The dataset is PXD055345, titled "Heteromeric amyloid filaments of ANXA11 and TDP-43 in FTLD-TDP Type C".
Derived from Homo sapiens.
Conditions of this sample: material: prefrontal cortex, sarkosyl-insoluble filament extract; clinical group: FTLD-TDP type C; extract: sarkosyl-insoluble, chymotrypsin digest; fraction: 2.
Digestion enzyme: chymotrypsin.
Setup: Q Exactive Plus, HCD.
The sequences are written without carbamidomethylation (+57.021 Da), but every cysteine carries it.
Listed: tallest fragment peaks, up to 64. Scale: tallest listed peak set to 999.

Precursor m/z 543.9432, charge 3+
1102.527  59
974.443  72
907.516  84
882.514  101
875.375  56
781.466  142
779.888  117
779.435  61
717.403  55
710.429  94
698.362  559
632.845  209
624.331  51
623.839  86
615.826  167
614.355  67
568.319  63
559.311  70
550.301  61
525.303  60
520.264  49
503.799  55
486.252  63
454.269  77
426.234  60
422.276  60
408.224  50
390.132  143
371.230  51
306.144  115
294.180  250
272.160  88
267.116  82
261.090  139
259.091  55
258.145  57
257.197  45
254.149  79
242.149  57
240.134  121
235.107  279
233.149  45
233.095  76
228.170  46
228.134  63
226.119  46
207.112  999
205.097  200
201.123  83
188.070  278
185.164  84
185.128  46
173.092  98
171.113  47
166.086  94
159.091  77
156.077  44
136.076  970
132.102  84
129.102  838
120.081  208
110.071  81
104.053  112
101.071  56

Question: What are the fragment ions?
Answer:
166.086	y1+ +F
294.180	y2+ +K
422.276	y3+ +K
779.435	y6+ +EEV
907.516	y7+ +K
454.269	y7++
503.799	y8++ +V
568.319	y9++ +E
632.845	y10++ +E
698.362	y11++ +M
779.888	y12++ +Y
520.264	y12+++
235.107	b2+ +AY
559.311	y9-H2O++
623.839	y10-H2O++
624.331	y10-NH3++
207.112	a2+
228.170	int(VK)
233.095	int(ME-CO)
240.134	int(KE-H2O)
257.197	int(KK)
258.145	int(KE)
259.091	int(EE)
261.090	int(ME)
390.132	int(MEE)
486.252	int(EEVK)
104.053	imm. M
120.081	imm. F
136.076	imm. Y

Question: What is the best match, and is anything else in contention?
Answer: AYMEEVKEEVKKF
ID confidence: very high